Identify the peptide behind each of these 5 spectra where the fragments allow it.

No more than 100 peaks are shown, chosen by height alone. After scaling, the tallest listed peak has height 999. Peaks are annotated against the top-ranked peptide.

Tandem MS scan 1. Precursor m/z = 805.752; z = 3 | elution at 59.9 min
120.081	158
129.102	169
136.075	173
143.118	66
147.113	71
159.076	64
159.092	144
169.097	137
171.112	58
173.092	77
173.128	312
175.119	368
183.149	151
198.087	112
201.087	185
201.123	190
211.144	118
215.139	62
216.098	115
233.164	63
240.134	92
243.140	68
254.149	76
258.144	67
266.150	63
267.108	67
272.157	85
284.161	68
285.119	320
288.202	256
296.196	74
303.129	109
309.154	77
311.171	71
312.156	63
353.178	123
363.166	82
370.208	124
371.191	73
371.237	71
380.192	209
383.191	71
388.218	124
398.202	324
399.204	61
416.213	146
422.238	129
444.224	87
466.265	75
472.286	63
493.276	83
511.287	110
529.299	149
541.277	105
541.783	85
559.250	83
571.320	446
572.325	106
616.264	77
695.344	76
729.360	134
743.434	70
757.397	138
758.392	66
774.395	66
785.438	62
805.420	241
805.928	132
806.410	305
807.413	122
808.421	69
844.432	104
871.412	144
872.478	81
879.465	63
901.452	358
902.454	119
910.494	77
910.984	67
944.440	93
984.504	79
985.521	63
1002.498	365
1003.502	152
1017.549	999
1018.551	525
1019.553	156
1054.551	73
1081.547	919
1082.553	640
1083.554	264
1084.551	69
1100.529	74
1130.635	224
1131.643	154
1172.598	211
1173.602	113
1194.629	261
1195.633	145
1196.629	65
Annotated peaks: 175.119 y1 | 571.320 y5 | 757.397 y6 | 844.432 y7 | 901.452 y8 | 1002.498 y9 | 1172.598 y11 | 201.123 b2 | 173.128 a2 | 240.134 internal-GIS-H2O | 258.144 internal-GIS | 444.224 internal-PAFQ | 559.250 internal-PAFQD | 120.081 Imm-F | 159.092 Imm-W | 572.325 y5 iso1 | 902.454 y8 iso1 | 1003.502 y9 iso1 | 1173.602 y11 iso1
Shortlist:
1. TVPAFQDGISQVGITGSWPIADR - 0.90
Theoretical neutral mass: 2414.2230 Da
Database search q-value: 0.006
Order taken from the database: T1-V2, P3-V12, G13-I14, P19-D22

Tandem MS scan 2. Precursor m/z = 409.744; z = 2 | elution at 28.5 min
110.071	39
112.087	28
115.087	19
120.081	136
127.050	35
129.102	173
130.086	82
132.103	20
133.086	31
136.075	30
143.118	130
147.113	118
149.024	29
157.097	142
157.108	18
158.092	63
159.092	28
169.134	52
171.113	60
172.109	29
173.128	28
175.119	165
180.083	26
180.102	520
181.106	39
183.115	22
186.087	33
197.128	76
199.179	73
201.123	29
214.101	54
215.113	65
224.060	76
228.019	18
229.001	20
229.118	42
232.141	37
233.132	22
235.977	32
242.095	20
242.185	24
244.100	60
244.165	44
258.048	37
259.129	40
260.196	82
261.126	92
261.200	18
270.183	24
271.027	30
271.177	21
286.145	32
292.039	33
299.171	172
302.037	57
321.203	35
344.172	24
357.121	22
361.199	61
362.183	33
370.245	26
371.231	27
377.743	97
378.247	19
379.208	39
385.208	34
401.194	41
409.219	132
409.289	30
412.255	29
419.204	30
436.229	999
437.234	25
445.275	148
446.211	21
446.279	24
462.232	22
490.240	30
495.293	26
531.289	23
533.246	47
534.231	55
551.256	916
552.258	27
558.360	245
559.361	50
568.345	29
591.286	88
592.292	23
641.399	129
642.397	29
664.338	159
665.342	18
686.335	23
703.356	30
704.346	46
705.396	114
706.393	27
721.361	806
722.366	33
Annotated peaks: 147.113 y1 | 260.196 y2 | 445.275 y4 | 558.360 y5 | 705.396 y6 | 261.126 b2 | 129.102 y1-H2O | 130.086 y1-NH3 | 242.185 y2-H2O | 370.245 y3-H2O | 371.231 y3-NH3 | 641.399 y6-CH4SO | 197.128 b2-CH4SO | 495.293 b5-CH4SO | 233.132 a2 | 377.743 precursor-CH4SO^2 | 261.200 y2 iso1 | 378.247 precursor-CH4SO^2 iso1 | 446.279 y4 iso1 | 559.361 y5 iso1 | 642.397 y6-CH4SO iso1 | 706.393 y6 iso1
Shortlist:
1. LM[Oxidation]LGQLK - 0.90
Theoretical neutral mass: 817.4732 Da
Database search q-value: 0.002
Order taken from the database: G4-Q5

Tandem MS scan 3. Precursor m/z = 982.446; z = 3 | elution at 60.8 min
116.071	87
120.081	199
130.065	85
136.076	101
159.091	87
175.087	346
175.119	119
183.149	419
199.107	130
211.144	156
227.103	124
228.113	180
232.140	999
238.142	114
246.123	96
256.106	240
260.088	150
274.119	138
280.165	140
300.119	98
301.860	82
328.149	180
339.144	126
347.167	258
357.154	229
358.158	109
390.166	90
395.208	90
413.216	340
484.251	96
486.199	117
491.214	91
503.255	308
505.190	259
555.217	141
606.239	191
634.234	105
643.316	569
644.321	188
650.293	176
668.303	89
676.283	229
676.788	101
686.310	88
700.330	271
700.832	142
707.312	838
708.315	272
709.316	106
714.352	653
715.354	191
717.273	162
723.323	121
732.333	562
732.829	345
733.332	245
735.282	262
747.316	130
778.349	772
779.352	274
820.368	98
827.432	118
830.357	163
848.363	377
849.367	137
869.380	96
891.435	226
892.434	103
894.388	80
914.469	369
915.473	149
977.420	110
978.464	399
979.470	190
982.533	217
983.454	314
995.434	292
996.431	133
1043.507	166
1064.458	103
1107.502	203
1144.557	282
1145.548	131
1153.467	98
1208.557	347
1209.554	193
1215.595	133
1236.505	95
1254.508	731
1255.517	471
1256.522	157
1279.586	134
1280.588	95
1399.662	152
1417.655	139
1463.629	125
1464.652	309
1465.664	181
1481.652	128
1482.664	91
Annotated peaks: nothing assigned
Shortlist: none found

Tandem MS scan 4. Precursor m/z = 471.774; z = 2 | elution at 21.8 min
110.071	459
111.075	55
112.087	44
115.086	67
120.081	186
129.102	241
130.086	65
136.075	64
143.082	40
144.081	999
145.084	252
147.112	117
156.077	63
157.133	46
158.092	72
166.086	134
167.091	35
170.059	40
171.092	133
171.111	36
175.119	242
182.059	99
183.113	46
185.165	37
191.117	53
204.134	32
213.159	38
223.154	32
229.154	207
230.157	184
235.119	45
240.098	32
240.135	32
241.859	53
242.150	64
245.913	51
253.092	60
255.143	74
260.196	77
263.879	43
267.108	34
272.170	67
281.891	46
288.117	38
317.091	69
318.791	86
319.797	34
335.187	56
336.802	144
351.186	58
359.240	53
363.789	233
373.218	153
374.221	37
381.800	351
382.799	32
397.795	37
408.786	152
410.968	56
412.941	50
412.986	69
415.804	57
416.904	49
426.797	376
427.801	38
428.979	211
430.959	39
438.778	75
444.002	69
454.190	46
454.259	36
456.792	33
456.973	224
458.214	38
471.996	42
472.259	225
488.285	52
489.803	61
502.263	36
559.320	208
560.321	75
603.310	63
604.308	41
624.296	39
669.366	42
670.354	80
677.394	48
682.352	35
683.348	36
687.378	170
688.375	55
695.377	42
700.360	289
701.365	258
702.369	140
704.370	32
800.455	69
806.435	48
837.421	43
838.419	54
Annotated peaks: 175.119 y1 | 359.240 y3 | 488.285 y4 | 559.320 y5 | 687.378 y6 | 800.455 y7 | 143.082 b2 | 158.092 y1-NH3 | 669.366 y6-H2O | 670.354 y6-NH3 | 335.187 y6-H2O^2 | 115.086 a2 | 112.087 Imm-R-NH3 | 560.321 y5 iso1 | 688.375 y6 iso1
Shortlist:
1. AALQAEIAR - 0.90
Theoretical neutral mass: 941.5294 Da
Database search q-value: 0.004
Order taken from the database: I7-A8

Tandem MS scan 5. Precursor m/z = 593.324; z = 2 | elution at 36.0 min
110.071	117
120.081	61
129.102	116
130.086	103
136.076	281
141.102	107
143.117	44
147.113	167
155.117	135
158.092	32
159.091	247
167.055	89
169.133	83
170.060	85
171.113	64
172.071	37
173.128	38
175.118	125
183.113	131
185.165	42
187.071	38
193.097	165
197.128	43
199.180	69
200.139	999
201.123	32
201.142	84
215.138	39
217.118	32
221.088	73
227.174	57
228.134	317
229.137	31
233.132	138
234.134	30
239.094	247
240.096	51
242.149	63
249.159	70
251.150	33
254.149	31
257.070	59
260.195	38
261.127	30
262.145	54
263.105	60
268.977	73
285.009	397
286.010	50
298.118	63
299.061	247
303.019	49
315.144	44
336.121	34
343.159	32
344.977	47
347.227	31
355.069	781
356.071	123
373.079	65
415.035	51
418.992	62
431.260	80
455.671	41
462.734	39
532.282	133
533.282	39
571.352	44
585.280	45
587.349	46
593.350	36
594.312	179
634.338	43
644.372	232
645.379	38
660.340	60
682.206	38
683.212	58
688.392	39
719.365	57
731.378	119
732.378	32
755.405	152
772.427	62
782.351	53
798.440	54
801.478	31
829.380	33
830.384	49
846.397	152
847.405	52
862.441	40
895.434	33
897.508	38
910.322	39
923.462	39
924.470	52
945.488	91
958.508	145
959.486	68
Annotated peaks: 147.113 y1 | 260.195 y2 | 431.260 y4 | 587.349 y6 | 644.372 y7 | 772.427 y8 | 958.508 y9 | 228.134 b2 | 129.102 y1-H2O | 130.086 y1-NH3 | 755.405 y8-NH3 | 200.139 a2 | 159.091 Imm-W | 201.142 a2 iso1 | 229.137 b2 iso1 | 645.379 y7 iso1
Shortlist:
1. NIWQGGVGNLK - 0.95
Theoretical neutral mass: 1184.6302 Da
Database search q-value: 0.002
Order taken from the database: N1-I2, G6-V7, G8-N9

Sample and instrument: The peptides come from proteins digested with trypsin. Instrument = Q Exactive; fragmentation = HCD.